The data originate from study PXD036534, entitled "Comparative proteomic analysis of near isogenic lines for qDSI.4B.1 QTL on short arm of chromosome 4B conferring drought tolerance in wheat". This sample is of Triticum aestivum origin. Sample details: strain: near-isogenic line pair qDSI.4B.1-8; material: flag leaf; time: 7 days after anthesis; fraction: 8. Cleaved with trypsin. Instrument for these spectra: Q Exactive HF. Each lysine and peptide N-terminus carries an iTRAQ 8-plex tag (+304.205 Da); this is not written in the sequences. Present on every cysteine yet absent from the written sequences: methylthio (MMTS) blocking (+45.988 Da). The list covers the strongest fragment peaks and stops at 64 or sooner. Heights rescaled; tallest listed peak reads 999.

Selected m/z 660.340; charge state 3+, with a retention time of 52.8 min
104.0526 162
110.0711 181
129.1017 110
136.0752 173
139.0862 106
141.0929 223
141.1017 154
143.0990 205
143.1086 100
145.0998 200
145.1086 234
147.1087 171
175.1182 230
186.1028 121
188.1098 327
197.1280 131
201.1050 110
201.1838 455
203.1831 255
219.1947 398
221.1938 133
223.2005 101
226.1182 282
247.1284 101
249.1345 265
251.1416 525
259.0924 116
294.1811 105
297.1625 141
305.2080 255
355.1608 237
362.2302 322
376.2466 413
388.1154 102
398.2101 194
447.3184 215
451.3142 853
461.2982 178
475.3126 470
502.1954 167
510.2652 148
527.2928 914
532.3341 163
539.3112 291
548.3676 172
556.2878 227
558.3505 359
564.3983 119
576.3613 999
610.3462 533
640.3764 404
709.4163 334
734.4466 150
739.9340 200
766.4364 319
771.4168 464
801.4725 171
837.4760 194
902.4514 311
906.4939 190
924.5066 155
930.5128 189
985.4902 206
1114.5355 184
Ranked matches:
1) GLTPQEM[+15.9949]MMLPTGPR (fairly high, 95%)
Modified residues: oxidation on M7; Molecular formula: C77[13C]7H143N22[15N]O25S3; Theoretical neutral mass: 1977.9993 Da; Matched intensity: 40%; Bonds covered: 10 of 14; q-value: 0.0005; Measured neutral mass: 1977.998 Da; Residues the ladder does not order: P4-Q5, P11-P14
Peak annotations:
| m/z | ion |
|---|---|
| 576.3613 | b3 |
| 527.2928 | y5 |
| 475.3126 | b2 |
| 771.4168 | y7 |
| 640.3764 | y6 |
| 558.3505 | b3-H2O |
| 362.2302 | b1 |
| 902.4514 | y8 |
| 305.2080 | whole tag |
| 355.1608 | internal-PQE |
| 175.1182 | y1 |
| 447.3184 | a2 |
| 985.4902 | y9-CH4SO |
| 930.5128 | b6 |
| 1114.5355 | y10-CH4SO |
| 548.3676 | a3 |
| 801.4725 | b5 |
| 502.1954 | internal-PQEM[+15.9949] |
| 104.0526 | M immonium |
| 510.2652 | y5-NH3 |